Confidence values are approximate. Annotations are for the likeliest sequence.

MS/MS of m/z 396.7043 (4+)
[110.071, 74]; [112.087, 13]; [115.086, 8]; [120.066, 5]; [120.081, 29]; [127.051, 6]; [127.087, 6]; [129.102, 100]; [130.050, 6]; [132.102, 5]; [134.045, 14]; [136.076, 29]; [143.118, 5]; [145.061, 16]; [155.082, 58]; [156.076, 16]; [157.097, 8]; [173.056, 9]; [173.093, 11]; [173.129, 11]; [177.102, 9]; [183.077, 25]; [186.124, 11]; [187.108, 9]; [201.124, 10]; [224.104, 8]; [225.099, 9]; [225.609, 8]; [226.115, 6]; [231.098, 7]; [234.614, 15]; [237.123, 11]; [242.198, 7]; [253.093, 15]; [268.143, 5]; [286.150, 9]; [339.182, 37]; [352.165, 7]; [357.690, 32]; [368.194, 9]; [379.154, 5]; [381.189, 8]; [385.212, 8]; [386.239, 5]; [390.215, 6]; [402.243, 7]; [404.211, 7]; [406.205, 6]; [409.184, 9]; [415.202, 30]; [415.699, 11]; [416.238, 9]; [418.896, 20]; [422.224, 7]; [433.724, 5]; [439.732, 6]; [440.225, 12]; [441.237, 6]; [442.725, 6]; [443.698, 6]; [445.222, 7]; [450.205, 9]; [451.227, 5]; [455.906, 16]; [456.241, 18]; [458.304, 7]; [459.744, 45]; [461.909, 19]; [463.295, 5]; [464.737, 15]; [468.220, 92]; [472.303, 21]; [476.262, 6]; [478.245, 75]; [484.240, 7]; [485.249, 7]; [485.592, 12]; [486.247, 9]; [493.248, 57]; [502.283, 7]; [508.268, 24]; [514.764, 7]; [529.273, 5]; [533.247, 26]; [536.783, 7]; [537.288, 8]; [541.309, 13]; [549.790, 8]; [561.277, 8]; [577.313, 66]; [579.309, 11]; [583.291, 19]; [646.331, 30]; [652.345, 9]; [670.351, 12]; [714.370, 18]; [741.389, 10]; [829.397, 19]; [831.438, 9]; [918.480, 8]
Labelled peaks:
120.066,y1
478.245,y4
577.313,y5
714.370,y6
357.690,y6²⁺
829.397,y7
415.202,y7²⁺
464.737,y8²⁺
493.248,y9²⁺
549.790,y10²⁺
418.896,y11³⁺
461.909,y12³⁺
485.592,y13³⁺
484.240,y9-H2O²⁺
183.077,b2-H2O
468.220,b4-H2O
234.614,b4-H2O²⁺
173.093,a2
409.184,internal-GVDH
451.227,internal-VDHV
110.071,imm(H)
112.087,imm(R-NH3)
Candidates: {"EAERIGVDHVARMT": "99%"}
Chemical formula: C65H110N22O22S
Calculated mass: 1582.7886 Da
Error: -0.3 ppm
Bonds covered: 11 of 13
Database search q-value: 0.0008
Protein: COP9 signalosome complex subunit 6 (COPS6, Q7L5N1)
Residues: 194-207

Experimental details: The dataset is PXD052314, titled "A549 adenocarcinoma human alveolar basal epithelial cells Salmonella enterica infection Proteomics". Species in the dataset: Escherichia coli and Homo sapiens. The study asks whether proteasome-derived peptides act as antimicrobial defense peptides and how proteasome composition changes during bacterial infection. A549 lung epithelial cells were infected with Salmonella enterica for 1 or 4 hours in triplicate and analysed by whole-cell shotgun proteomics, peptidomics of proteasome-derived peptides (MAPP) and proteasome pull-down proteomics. The sample: strain: A549; material: cells. Protease: none. MS/MS on Orbitrap Exploris 480, fragmentation by HCD.